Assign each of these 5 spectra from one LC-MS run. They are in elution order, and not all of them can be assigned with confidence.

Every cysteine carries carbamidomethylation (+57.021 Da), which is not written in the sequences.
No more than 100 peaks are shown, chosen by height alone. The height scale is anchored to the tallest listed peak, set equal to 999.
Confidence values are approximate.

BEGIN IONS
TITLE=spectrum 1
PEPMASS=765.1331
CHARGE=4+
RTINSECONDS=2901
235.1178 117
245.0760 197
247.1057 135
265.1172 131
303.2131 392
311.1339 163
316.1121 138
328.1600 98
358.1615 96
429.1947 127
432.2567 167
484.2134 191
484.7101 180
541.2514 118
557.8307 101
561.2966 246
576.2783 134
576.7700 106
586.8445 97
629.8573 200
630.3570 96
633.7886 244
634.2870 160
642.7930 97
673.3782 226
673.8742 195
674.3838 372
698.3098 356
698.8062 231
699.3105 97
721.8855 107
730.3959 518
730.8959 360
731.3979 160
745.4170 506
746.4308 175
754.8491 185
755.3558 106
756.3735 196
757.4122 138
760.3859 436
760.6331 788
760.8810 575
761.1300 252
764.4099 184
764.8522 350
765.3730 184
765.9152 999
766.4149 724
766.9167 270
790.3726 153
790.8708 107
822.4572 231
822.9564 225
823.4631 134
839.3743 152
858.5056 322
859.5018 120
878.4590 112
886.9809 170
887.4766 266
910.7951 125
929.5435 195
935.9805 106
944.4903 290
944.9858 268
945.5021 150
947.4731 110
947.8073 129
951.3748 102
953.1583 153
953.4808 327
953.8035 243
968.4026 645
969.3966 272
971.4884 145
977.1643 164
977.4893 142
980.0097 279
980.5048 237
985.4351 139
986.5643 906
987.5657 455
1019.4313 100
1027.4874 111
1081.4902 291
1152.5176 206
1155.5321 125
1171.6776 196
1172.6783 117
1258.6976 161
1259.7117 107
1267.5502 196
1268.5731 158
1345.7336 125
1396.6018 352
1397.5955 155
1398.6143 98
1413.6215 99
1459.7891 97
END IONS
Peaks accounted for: 303.2131 [y2 +KR], 432.2567 [y3 +E], 561.2966 [y4 +E], 674.3838 [y5 +L], 745.4170 [y6 +A], 858.5056 [y7 +L], 929.5435 [y8 +A], 986.5643 [y9 +G], 557.8307 [y10++ +K], 1171.6776 [y11 +G], 1258.6976 [y12 +S], 629.8573 [y12++], 1345.7336 [y13 +S], 673.3782 [y13++], 1459.7891 [y14 +N], 730.3959 [y14++], 822.4572 [y16++ +IA], 886.9809 [y17++ +E], 944.4903 [y18++ +D], 980.0097 [y19++ +A], 953.1583 [y26+++], 328.1600 [b3 +QAQ], 985.4351 [b8], 642.7930 [b11++ +LAD], 1413.6215 [b12 +E], 721.8855 [y14-NH3++], 757.4122 [y15-NH3++], 878.4590 [y17-NH3++], 935.9805 [y18-NH3++], 971.4884 [y19-NH3++], 311.1339 [b3-NH3], 839.3743 [b7-NH3], 968.4026 [b8-NH3], 484.2134 [b8-H2O++], 1081.4902 [b9-NH3], 541.2514 [b9-NH3++], 1152.5176 [b10-NH3], 576.2783 [b10-H2O++], 576.7700 [b10-NH3++], 1267.5502 [b11-NH3], 633.7886 [b11-H2O++], 1396.6018 [b12-NH3], 698.3098 [b12-H2O++], 754.8491 [b13-H2O++], 790.3726 [b14-H2O++], 1027.4874 [b19-NH3++], 760.3859 [precursor-H2O++++], 760.6331 [precursor-NH3++++], 245.0760 [int. DE], 316.1121 [int. ADE], 358.1615 [int. DEL], 429.1947 [int. DELA], 630.3570 [y12++ isotope], 634.2870 [b11-H2O++ isotope], 673.8742 [y13++ isotope], 698.8062 [b12-H2O++ isotope], 699.3105 [b12-H2O++ 2nd isotope], 730.8959 [y14++ isotope], 731.3979 [y14++ 2nd isotope], 755.3558 [b13-H2O++ isotope], 760.8810 [precursor-NH3++++ isotope], 761.1300 [precursor-NH3++++ 2nd isotope], 790.8708 [b14-H2O++ isotope], 822.9564 [y16++ isotope], 823.4631 [y16++ 2nd isotope], 859.5018 [y7 isotope], 887.4766 [y17++ isotope], 944.9858 [y18++ isotope], 980.5048 [y19++ isotope], 987.5657 [y9 isotope], 1172.6783 [y11 isotope], 1259.7117 [y12 isotope], 1397.5955 [b12-NH3 isotope]
Peptide matches:
1) QAQQERDELADEIANSSGKGALALEEKR isolated at M+1	highly likely

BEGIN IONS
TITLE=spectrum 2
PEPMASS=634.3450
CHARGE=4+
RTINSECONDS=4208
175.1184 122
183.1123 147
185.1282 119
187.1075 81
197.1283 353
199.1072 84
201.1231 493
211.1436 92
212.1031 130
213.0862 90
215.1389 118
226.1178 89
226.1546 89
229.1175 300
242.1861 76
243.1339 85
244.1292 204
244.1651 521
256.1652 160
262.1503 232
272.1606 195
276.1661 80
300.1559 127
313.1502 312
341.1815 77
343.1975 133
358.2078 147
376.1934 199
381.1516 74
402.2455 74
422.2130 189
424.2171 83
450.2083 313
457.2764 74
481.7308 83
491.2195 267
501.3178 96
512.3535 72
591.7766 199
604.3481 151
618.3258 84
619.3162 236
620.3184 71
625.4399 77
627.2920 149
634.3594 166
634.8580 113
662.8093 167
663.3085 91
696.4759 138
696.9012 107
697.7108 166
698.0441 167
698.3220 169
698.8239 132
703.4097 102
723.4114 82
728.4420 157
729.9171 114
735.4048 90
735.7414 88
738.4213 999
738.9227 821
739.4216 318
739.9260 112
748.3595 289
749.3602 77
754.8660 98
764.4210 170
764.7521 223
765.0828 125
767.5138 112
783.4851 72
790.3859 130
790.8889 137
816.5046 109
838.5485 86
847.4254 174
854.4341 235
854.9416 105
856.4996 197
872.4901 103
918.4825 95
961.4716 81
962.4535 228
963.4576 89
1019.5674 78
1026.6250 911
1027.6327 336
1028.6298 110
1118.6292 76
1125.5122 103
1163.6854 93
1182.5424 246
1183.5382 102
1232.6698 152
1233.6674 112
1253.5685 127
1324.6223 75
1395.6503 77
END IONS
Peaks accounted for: 175.1184 [y1 +R], 262.1503 [y2 +S], 376.1934 [y3 +N], 491.2195 [y4 +N(deam)], 619.3162 [y5 +K], 748.3595 [y6 +E], 847.4254 [y7 +V], 424.2171 [y7++], 962.4535 [y8 +D], 481.7308 [y8++], 1125.5122 [y9 +Y], 1182.5424 [y10 +G], 591.7766 [y10++], 1253.5685 [y11 +A], 627.2920 [y11++], 1324.6223 [y12 +A], 662.8093 [y12++], 1395.6503 [y13 +A], 698.3220 [y13++], 754.8660 [y14++ +L], 790.3859 [y15++ +A], 854.4341 [y16++ +K], 918.4825 [y17++ +K], 697.7108 [y20+++ +AAL], 735.4048 [y21+++ +L], 764.4210 [y22+++ +S], 244.1292 [b3 +SGV], 1026.6250 [b11], 226.1178 [b3-H2O], 313.1502 [b4-H2O], 183.1123 [int. SL-H2O], 185.1282 [int. LA], 187.1075 [int. VS], 201.1231 [int. SL], 242.1861 [int. LK], 256.1652 [int. LAA], 272.1606 [int. SLA], 343.1975 [int. SLAA], 620.3184 [y5 isotope], 663.3085 [y12++ isotope], 698.0441 [y20+++ isotope], 698.8239 [y13++ isotope], 735.7414 [y21+++ isotope], 749.3602 [y6 isotope], 764.7521 [y22+++ isotope], 765.0828 [y22+++ 2nd isotope], 790.8889 [y15++ isotope], 854.9416 [y16++ isotope], 963.4576 [y8 isotope], 1027.6327 [b11 isotope], 1028.6298 [b11 2nd isotope], 1183.5382 [y10 isotope]
Peptide matches:
1) SGVSLAALKKALAAAGYDVEKN(deam)NSR	highly likely
2) SGVSLAALKKALAAAGYDVEKNN(deam)SR	less likely
Likely also present: IDPVPNTHPLLVFVNPK (3+), giving 229.1175 [b2], 244.1651 [y2], 358.2078 [y3], 457.2764 [y4], 604.3481 [y5], 703.4097 [y6], 1163.6854 [y10]

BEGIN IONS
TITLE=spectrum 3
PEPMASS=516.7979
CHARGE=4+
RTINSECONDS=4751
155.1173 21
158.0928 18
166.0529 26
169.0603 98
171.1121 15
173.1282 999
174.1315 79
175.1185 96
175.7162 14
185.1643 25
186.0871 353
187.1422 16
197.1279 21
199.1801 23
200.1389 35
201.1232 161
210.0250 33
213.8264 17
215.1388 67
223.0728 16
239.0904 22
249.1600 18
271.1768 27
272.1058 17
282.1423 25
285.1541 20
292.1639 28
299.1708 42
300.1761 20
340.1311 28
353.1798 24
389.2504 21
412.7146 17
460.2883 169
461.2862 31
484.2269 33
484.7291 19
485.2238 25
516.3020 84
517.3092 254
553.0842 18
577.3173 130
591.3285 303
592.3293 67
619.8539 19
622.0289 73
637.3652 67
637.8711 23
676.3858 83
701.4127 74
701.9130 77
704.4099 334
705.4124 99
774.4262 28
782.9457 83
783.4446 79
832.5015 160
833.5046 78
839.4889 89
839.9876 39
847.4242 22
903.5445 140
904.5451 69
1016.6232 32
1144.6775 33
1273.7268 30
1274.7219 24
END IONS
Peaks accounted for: 175.1185 [y1 +R], 389.2504 [y3 +TL], 460.2883 [y4 +A], 591.3285 [y5 +M], 704.4099 [y6 +L], 832.5015 [y7 +K], 903.5445 [y8 +A], 1016.6232 [y9 +L], 1144.6775 [y10 +Q], 1273.7268 [y11 +E], 637.3652 [y11++], 701.4127 [y12++ +K], 782.9457 [y13++ +Y], 839.4889 [y14++ +L], 201.1232 [b2 +TV], 158.0928 [y1-NH3], 271.1768 [y2-NH3], 774.4262 [y13-NH3++], 173.1282 [a2], 186.0871 [int. GQ], 187.1422 [int. TL-CO], 197.1279 [int. TL-H2O], 200.1389 [int. AK], 215.1388 [int. TL], 285.1541 [int. VGQ], 292.1639 [int. YK], 299.1708 [int. GQL], 174.1315 [a2 isotope], 300.1761 [int. GQL isotope], 592.3293 [y5 isotope], 637.8711 [y11++ isotope], 701.9130 [y12++ isotope], 705.4124 [y6 isotope], 783.4446 [y13++ isotope], 833.5046 [y7 isotope], 839.9876 [y14++ isotope], 904.5451 [y8 isotope], 1274.7219 [y11 isotope]
Peptide matches:
1) TVGQLYKEQLAKLMATLR isolated at M+1	highly likely

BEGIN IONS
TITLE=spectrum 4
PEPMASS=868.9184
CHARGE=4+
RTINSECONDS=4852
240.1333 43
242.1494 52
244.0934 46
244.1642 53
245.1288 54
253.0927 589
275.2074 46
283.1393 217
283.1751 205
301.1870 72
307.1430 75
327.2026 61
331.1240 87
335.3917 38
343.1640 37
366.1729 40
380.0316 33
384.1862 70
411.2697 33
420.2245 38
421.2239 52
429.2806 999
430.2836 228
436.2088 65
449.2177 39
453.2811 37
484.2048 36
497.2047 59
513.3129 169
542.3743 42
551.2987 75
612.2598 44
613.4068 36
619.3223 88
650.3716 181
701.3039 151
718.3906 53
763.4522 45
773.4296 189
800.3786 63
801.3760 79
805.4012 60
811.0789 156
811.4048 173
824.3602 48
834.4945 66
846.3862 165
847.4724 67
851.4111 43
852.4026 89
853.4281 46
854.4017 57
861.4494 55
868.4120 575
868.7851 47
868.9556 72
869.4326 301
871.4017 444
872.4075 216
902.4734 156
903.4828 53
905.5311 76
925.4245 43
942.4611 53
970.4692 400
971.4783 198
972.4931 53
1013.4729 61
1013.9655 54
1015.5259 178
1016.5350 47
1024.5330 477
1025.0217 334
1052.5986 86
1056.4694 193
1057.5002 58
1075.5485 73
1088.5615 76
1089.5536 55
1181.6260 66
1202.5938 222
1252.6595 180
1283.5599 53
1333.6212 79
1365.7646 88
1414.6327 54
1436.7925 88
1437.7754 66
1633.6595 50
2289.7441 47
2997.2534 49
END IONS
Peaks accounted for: 275.2074 [y2 +KK], 429.2806 [y4 +PG], 542.3743 [y5 +I], 613.4068 [y6 +A], 773.4296 [y7 +C], 902.4734 [y8 +E], 1088.5615 [y9 +W], 1202.5938 [y10 +N], 1333.6212 [y11 +M], 925.4245 [y16++], 253.0927 [b2 +DH], 497.2047 [b4 +PF], 701.3039 [b6 +GF], 800.3786 [b7 +V], 871.4017 [b8 +A], 436.2088 [b8++], 970.4692 [b9 +V], 1013.4729 [b19++], 411.2697 [y4-H2O], 245.1288 [int. PF], 283.1751 [int. PGK], 327.2026 [int. PTK], 449.2177 [int. PFGF], 619.3223 [int. PFGFVA], 430.2836 [y4 isotope], 801.3760 [b7 isotope], 872.4075 [b8 isotope], 903.4828 [y8 isotope], 971.4783 [b9 isotope]
Peptide matches:
1) DHPFGFVAVPTKNPDGTMNLMNWECAIPGKK isolated at M+1	more likely than not
2) DHPFGFVAVPTKN(deam)PDGTMNLMNWECAIPGKK	less likely

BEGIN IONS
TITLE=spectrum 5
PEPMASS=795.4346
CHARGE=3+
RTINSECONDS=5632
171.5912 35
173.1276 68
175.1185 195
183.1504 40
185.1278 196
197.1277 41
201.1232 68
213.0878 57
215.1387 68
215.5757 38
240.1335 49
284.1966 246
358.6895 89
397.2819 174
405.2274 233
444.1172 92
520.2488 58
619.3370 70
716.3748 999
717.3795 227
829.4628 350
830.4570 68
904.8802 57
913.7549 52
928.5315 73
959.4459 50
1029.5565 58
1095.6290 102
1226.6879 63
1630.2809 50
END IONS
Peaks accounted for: 175.1185 [y1 +R], 405.2274 [y3 +VM], 520.2488 [y4 +D], 716.3748 [y6 +PV], 358.6895 [y6++], 829.4628 [y7 +I], 928.5315 [y8 +V], 1029.5565 [y9 +T], 185.1278 [b2 +AL], 284.1966 [b3 +V], 397.2819 [b4 +I], 1095.6290 [b11], 1226.6879 [b12 +M], 173.1276 [int. TV-CO], 197.1277 [int. PV], 201.1232 [int. TV], 717.3795 [y6 isotope]
Peptide matches:
1) ALVILAKGAEEMETVIPVDVMR	almost certain

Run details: The sample originates from Homo sapiens. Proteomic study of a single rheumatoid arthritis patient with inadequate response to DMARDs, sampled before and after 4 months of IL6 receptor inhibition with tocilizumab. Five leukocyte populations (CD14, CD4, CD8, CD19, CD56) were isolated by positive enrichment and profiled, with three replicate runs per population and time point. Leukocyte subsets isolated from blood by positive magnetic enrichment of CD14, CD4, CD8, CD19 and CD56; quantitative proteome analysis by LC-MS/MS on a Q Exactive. Experimental condition: clinical group: rheumatoid arthritis; material: CD4+ T cells; method: LC-MS/MS Q Exactive. The protease here was trypsin. Fragmentation: HCD.